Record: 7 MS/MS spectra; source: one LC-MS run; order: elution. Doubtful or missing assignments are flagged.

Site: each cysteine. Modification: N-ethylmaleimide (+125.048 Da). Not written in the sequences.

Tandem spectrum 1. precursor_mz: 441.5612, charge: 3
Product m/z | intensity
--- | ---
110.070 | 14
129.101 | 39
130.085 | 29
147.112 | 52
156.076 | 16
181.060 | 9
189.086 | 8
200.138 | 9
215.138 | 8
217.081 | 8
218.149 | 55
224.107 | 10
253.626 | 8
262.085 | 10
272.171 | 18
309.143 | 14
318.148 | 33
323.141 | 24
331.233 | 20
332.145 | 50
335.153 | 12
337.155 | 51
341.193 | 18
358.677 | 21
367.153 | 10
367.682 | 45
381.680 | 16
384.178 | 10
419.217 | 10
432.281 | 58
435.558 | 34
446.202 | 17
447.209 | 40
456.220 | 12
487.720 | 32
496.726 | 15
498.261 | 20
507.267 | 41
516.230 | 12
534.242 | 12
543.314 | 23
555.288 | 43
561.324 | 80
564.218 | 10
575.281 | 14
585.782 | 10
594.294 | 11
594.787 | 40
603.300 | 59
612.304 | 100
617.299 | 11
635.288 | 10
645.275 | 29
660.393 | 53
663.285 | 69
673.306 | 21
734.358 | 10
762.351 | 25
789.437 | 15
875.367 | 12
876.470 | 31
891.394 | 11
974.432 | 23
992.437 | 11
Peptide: VGH(ox)HSEVETLAK (prob. 70%) / VGHH(ox)SEVETLAK (prob. 5%)
Positional isomers that this scan does not fully resolve.
Explained peaks for the first candidate: y11^2 612.304; y5 561.324; b6 663.285; y11-H2O^2 603.300; y4 432.281; y2 218.149; y6 660.393; y1 147.112; b6^2 332.145; y9^2 507.267; b4 447.209; a2 129.101; prec-H2O^3 435.558; b9-H2O^2 487.720; y8 876.470; b6-H2O 645.275; y1-NH3 130.085; b7 762.351; b6-H2O^2 323.141; y5-H2O 543.314; b9-H2O 974.432; y3 331.233; y9-H2O^2 498.261; b8^2 446.202; b7^2 381.680; y7 789.437; b9^2 496.726; imm(H) 110.070; y10-NH3^2 575.281; b5-H2O 516.230; b5 534.242; b8 891.394; b9 992.437; a7 734.358; b4^2 224.107; a6 635.288; a4 419.217; y2-H2O 200.138; int(TL) 215.138; int(SE-CO) 189.086; int(SE) 217.081

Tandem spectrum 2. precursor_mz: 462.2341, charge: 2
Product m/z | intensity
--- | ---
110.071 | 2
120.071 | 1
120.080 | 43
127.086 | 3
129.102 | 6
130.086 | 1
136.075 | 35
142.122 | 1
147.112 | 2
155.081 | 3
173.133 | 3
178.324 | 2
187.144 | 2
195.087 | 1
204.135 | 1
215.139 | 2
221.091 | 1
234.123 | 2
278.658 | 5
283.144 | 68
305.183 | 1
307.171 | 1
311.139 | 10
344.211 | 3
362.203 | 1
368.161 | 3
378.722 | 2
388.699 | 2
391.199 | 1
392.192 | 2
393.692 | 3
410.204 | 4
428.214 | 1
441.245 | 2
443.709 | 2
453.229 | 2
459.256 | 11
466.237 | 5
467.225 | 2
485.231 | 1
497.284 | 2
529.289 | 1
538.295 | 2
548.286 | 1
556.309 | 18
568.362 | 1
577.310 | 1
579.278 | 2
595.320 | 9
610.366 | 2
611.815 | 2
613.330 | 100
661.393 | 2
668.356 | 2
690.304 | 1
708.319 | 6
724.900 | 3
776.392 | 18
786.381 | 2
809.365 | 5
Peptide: FYGPPGTGK (prob. 99%)
Explained peaks: y7 613.330; a2 283.144; imm(F) 120.080; imm(Y) 136.075; y8 776.392; y6 556.309; y5 459.256; b2 311.139; y7-H2O 595.320; y1-H2O 129.102; y6^2 278.658; int(PPGTG) 410.204; int(GP-CO) 127.086; b3 368.161; int(GP) 155.081; prec-H2O^2 453.229; y6-H2O 538.295; y5-H2O 441.245; y1 147.112; y8^2 388.699; y1-NH3 130.086; y3 305.183; int(YG) 221.091; y7^2 307.171; y4 362.203; y2 204.135

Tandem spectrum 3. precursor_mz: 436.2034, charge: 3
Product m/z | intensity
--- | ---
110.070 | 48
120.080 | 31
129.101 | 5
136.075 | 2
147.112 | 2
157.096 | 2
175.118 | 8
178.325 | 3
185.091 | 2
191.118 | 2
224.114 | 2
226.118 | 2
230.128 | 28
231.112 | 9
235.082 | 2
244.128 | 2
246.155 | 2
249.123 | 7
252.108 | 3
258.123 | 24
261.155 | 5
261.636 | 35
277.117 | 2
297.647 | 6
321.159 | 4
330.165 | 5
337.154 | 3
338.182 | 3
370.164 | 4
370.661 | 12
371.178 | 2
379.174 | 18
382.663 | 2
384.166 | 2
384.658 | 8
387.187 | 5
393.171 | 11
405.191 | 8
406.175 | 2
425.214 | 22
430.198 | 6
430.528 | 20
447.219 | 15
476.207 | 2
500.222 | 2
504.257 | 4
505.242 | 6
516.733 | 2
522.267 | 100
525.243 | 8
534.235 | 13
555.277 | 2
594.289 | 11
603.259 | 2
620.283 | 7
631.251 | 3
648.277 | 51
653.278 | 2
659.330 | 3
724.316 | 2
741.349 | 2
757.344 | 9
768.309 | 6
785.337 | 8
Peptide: QFFE(-h2o)NHPSYR (prob. 75%)
Explained peaks: y4 522.267; b5 648.277; imm(H) 110.070; y4^2 261.636; imm(F) 120.080; b2-H2O 258.123; y3 425.214; prec-NH3^3 430.528; b4 534.235; b6^2 393.171; a6 757.344; b3-H2O 405.191; b6 785.337; y1 175.118; b6-NH3^2 384.658; a5 620.283; prec-H2O^3 430.198; y4-NH3 505.242; b6-NH3 768.309; y6^2 387.187; y5^2 330.165; y4-H2O 504.257; y2-NH3 321.159; int(NH) 252.108; y2 338.182; y5 659.330; b5-NH3 631.251; b6-H2O^2 384.166; int(NH-CO) 224.114; b8-H2O^2 476.207; b3-NH3 406.175; imm(Y) 136.075; int(PS-CO) 157.096; int(PS) 185.091

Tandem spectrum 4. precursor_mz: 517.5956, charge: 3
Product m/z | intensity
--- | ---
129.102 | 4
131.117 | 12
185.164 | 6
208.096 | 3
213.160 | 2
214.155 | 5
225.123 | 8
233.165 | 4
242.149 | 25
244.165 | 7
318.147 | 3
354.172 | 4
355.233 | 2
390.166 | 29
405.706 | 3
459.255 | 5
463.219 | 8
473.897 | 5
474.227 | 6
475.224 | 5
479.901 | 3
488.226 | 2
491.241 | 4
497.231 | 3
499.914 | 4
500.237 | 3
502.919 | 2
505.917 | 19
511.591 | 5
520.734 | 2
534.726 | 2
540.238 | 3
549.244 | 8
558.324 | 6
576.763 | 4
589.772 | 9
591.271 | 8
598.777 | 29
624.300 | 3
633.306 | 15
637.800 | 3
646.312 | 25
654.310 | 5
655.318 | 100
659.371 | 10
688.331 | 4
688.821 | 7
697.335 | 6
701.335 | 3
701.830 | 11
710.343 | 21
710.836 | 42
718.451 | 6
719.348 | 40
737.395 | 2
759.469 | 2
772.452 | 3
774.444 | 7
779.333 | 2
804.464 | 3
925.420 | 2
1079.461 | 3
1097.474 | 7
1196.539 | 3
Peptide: IQIVGDDLTVTNPK + a calcium ion in place of two protons (+37.947 Da) (site open) (prob. 90%)
Explained peaks: y12^2 655.318; y13-NH3^2 710.836; y13^2 719.348; y11^2 598.777; b2 242.149; y12-H2O^2 646.312; y13-H2O^2 710.343; y6 659.371; y11-H2O^2 589.772; y10^2 549.244; b2-NH3 225.123; y8^2 463.219; y10 1097.474; y2 244.165; y5 558.324; int(IV-CO) 185.164; y4 459.255; a2 214.155; prec-H2O^3 511.591; y1-H2O 129.102; y11 1196.539; y7 772.452; y10-H2O^2 540.238; y13^3 479.901; y10-H2O 1079.461; b3 355.233; y9^2 520.734; y8 925.420; int(IV) 213.160

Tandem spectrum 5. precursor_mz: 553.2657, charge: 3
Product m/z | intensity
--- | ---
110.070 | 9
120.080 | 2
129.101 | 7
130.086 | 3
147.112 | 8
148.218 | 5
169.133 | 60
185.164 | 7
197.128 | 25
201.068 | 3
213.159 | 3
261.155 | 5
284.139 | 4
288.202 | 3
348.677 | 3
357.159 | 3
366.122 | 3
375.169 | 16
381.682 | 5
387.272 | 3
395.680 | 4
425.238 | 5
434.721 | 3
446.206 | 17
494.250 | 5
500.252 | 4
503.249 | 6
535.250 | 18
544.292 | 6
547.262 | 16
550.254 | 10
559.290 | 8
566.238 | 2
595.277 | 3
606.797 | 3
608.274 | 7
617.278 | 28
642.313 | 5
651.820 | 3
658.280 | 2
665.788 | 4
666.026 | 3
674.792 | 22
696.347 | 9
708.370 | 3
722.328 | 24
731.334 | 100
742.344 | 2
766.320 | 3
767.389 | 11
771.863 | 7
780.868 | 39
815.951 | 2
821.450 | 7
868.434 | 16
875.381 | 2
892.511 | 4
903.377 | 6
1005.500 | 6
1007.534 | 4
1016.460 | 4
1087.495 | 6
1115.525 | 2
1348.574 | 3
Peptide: PVLDCHTAHIACK (prob. 99%)
Explained peaks: y11^2 731.334; a2 169.133; y12^2 780.868; y9^2 617.278; b2 197.128; y11-H2O^2 722.328; y10^2 674.792; y3 446.206; y2 375.169; prec-H2O^3 547.262; y7 868.434; y6 767.389; b9^2 550.254; imm(H) 110.070; y5 696.347; y4 559.290; y1 147.112; y9-H2O^2 608.274; y1-H2O 129.101; y12-H2O^2 771.863; int(VL-CO) 185.164; y8^2 503.249; y8 1005.500; b11^2 642.313; b4 425.238; y10-H2O^2 665.788; b6^2 395.680; int(CH) 366.122; y7^2 434.721; y5^2 348.677; int(VL) 213.159; y1-NH3 130.086; y10 1348.574; y2-H2O 357.159; b10^2 606.797

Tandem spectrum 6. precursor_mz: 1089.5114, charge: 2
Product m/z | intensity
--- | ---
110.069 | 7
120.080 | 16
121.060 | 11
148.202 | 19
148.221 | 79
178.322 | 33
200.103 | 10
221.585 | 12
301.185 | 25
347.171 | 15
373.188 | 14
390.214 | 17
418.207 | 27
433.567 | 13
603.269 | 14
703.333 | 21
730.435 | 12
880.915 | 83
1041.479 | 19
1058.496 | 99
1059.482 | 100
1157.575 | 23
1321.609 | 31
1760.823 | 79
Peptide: AGAFAPNDIYVPAGN(deam)TGMEPGK (prob. 30%) / AGAFAPN(deam)DIYVPAGNTGMEPGK (prob. 25%)
Positional isomers that this scan does not fully resolve.
Explained peaks for the first candidate: y11 1059.482; y17^2 880.915; y17 1760.823; y13 1321.609; b5 418.207; y3 301.185; y11-H2O 1041.479; a5 390.214; imm(F) 120.080; b4 347.171; b3 200.103

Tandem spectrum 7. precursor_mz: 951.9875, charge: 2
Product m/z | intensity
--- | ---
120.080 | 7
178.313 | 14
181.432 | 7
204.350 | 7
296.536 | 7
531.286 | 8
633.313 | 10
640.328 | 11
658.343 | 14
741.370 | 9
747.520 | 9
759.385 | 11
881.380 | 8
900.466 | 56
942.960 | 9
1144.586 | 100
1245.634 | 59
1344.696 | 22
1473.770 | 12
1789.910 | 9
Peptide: IATGSEVTPFPGIEIDEK (prob. 90%)
Explained peaks: y10 1144.586; y11 1245.634; y8 900.466; y12 1344.696; b7 658.343; y13 1473.770; b8 759.385; b7-H2O 640.328; y5 633.313; b8-H2O 741.370; y17 1789.910; imm(F) 120.080

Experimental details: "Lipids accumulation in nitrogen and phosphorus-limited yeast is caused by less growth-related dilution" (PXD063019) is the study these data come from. The study's record names Yarrowia lipolytica and Rhodotorula toruloides. The protease used was trypsin. Tandem mass spectra were obtained by HCD.